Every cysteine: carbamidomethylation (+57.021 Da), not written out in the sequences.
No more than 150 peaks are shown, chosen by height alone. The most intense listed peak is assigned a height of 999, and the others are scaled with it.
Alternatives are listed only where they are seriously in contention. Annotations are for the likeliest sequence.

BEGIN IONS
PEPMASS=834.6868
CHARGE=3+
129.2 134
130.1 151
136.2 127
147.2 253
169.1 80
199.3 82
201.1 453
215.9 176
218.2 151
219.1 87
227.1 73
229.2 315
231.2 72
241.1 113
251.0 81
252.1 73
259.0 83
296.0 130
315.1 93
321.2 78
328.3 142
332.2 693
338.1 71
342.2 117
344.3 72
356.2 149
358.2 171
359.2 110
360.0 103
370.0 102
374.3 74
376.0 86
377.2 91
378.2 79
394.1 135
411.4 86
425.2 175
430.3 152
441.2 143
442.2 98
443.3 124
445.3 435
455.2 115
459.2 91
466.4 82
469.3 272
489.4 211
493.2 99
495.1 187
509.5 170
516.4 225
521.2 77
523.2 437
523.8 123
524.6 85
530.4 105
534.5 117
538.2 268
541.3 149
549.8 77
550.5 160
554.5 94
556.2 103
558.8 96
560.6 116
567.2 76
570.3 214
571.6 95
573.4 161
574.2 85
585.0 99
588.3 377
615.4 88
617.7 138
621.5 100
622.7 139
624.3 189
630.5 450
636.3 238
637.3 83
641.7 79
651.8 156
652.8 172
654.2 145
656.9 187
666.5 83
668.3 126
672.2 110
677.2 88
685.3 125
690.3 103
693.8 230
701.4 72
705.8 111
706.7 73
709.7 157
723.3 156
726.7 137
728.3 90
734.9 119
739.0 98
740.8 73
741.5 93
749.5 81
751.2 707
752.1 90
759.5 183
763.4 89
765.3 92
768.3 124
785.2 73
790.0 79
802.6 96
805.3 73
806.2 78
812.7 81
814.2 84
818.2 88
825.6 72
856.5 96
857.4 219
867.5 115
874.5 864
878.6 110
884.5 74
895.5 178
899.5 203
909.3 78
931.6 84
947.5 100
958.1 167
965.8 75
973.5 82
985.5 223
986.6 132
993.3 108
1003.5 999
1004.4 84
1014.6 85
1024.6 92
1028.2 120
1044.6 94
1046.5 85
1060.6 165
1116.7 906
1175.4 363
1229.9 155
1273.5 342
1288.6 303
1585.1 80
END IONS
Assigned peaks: y1-NH3+ (130.1) | imm. Y (136.2) | y1+ (147.2) | a2+ (201.1) | y2+ (218.2) | b2+ (229.2) | y3+ (332.2) | b3+ (358.2) | y4+ (445.3) | b4-H2O+ (455.2) | y5+ (516.4) | y10-H2O++ (549.8) | y10++ (558.8) | b5-H2O+ (570.3) | b5+ (588.3) | y11++ (615.4) | y6+ (630.5) | b11++ (693.8) | b12-H3PO4++ (701.4) | a6+ (723.3) | b12-H2O++ or y7-H2O+ (741.5) | b6+ (751.2) | b6+ M+1 (752.1) | y7+ (759.5) | y8-H2O+ (856.5) | y8-NH3+ (857.4) | y8+ (874.5) | y16-H3PO4++ (909.3) | y16++ (958.1) | y9+ (1003.5) | y9+ M+1 (1004.4) | b9-H3PO4+ (1046.5) | y10+ (1116.7) | b10-H3PO4+ (1175.4) | b10+ (1273.5) | b11-H3PO4+ (1288.6)
Peptide matches:
1. VEEDDYPS(ph)EELLEDENAINAK | 99%
Modified residues: phosphorylation on S8
Formula: C102H157N24O47P
Monoisotopic mass: 2501.0371 Da
Mass error: +0.6 ppm
Share of listed intensity explained: 44%
Backbone bonds with an ion: 15 of 20
Protein match: Transport and Golgi organization protein 1 homolog (MIA3, Q5JRA6)
Species: Homo sapiens
Measured neutral mass: 2501.039 Da
Order taken from the database: V1-E2, P7-E10

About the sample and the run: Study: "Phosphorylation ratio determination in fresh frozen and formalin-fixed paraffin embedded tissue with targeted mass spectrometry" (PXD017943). Species: Homo sapiens. Sample conditions: material: fresh frozen brain tissue; clinical group: glioblastoma multiforme. MS instrument: Orbitrap Fusion Lumos. MS2 resolution: low (0.5 m/z tolerance).